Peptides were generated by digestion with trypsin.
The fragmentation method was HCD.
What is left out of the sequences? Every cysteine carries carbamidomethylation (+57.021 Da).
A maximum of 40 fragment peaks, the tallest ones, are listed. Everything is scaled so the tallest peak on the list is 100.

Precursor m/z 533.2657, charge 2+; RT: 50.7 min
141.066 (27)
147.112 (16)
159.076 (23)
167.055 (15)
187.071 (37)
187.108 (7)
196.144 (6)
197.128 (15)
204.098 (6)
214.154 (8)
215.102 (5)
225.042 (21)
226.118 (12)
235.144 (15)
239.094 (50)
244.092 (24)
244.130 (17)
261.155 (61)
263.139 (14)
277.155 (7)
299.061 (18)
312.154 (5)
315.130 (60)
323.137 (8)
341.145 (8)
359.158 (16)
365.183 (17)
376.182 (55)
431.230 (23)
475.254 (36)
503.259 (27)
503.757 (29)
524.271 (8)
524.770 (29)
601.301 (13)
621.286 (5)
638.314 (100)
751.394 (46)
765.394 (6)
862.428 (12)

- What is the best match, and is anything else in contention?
  ADQIYVDNK, very strong, 99%

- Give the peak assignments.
  147.112 y1; 261.155 y2; 376.182 y3; 475.254 y4; 638.314 y5; 751.394 y6; 187.071 b2; 315.130 b3; 244.130 y2-NH3; 359.158 y3-NH3; 621.286 y5-NH3; 862.428 y7-NH3; 431.230 y7-H2O++; 159.076 a2; 187.108 int. VD-CO; 215.102 int. VD; 235.144 int. YV-CO; 244.092 int. DQ; 263.139 int. YV; 277.155 int. IY